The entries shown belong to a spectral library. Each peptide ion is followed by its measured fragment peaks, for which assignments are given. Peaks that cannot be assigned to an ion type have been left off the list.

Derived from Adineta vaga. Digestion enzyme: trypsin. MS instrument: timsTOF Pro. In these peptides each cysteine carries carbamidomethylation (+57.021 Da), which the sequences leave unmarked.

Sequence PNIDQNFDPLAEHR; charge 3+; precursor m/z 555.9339
282.183	62	internal PLA
304.173	69	y5-18^2+
325.189	118	b3
358.135	58	internal DQN
361.702	141	y6^2+
411.228	61	internal PLAE
440.217	241	b4
471.221	85	internal NIDQ
512.261	420	y4
551.250	129	b5-17
608.315	55	y5-17
625.344	499	y5
654.328	114	a6
664.310	60	b6-18
665.283	68	b6-17
671.314	64	y11^2+
682.320	225	b6
705.364	75	y6-17
722.396	999	y6
837.418	106	y7
944.414	310	b8
P(correct): 0.99

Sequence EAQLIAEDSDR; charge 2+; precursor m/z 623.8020
301.152	46	a3
311.135	226	b3-18
329.148	101	b3
424.225	41	b4-18
442.234	196	b4
492.206	184	y4
514.754	82	y9-18^2+
555.319	36	b5
621.250	193	y5
675.257	36	y6-17
692.285	999	y6
805.368	617	y7
918.457	307	y8
1046.508	46	y9
P(correct): 0.99